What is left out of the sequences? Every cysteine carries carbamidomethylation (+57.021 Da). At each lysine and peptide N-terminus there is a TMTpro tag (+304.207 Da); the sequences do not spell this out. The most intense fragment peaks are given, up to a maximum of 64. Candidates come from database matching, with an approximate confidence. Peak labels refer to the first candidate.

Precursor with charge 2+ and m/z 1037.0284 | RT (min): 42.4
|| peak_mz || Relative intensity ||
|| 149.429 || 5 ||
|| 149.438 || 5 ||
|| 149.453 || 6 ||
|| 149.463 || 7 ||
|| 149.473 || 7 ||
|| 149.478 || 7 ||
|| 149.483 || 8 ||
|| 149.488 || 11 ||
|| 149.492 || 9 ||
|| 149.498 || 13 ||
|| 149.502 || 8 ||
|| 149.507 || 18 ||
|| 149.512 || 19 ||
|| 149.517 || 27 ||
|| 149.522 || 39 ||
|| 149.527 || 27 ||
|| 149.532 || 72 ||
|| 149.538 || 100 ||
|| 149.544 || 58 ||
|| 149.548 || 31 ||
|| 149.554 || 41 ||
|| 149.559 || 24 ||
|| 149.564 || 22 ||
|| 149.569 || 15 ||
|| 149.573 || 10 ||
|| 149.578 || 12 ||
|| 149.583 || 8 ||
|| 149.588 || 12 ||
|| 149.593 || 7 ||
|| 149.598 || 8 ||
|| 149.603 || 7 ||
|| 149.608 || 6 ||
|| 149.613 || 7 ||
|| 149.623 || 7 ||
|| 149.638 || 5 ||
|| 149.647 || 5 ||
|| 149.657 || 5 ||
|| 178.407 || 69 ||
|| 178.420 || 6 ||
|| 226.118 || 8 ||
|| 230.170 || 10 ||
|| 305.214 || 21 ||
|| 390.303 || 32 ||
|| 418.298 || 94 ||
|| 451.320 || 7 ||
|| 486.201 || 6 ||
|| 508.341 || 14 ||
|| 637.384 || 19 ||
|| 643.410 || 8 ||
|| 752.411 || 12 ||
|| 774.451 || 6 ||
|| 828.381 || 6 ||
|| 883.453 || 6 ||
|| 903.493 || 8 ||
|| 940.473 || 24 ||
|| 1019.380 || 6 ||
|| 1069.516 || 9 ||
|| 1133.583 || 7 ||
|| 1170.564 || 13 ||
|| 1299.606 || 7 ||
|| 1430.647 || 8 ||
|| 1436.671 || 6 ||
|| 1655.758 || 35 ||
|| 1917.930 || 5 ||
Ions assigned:
451.32 → y1 +K
508.34 → y2 +G
637.38 → y3 +E
752.41 → y4 +D
883.45 → y5 +M
940.47 → y6 +G
1069.52 → y7 +E
1170.56 → y8 +T
1299.61 → y9 +E
1430.65 → y10 +M
1655.76 → y12 +PQ
828.38 → y12^2
418.30 → b1 +L
643.41 → b3 +PQ
774.45 → b4 +M
903.49 → b5 +E
1133.58 → b7 +TE
1436.67 → b10 +GMD
390.30 → a1
486.20 → internal PQME
305.21 → intact tag
Best match: LPQMETEGMDEGK
ID confidence: 0.99
Alternatives: n/a
Modified residues: only the fixed ones; Theoretical neutral mass: 2072.0415 Da; Intensity explained: 31%; Backbone bonds with an ion: 11 of 12; Measured neutral mass: 2072.042 Da; Residues whose order the peaks leave open: P2-Q3

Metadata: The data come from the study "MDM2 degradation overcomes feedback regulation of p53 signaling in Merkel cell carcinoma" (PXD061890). Origin (species): Homo sapiens. Digestion of the proteins employed trypsin. Spectra were acquired by HCD fragmentation; the instrument was Orbitrap Fusion Lumos.